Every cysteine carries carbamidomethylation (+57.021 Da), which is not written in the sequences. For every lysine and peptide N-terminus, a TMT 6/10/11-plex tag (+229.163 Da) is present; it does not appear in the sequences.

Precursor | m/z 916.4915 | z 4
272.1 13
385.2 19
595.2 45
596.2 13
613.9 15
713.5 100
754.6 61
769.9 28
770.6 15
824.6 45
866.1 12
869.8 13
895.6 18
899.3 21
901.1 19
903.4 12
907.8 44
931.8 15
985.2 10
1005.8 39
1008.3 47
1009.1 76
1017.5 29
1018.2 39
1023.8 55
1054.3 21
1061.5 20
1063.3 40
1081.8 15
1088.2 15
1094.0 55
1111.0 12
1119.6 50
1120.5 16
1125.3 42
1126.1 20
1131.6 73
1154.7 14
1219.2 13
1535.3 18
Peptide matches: {"LQALVYPVLQALDFNTPSYQQSM[Oxidation]NTPILPR": "high, 90%"}
Formula: C164[13C]4H265N40[15N]O48S; Calculated monoisotopic mass: 3661.9381 Da; Precursor mass error: -0.3 ppm; Matched intensity: 49%; Bonds covered: 10 of 29; Stretches of unproven order: L1-V5, Y6-L9, Q10-A11, N15-T16, P17-T25, P26-I27, P29-R30
Peaks accounted for: 272.1 [y2], 385.2 [y3], 595.2 [y5], 596.2 [y5 M+1], 613.9 [b9++], 713.5 [b11++], 754.6 [b5], 824.6 [y14++], 866.1 [y15-H2O++], 901.1 [b14++], 931.8 [y16++], 1005.8 [y17++], 1009.1 [b16++], 1063.3 [y18++], 1111.0 [y19-NH3++ or y19-H2O++], 1119.6 [y19++], 1219.2 [y21++], 1535.3 [b25++]

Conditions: Source organism: Mus musculus. The peptides result from digestion with trypsin. Fragmentation was carried out by CID. Fragment tolerance: 0.5 m/z.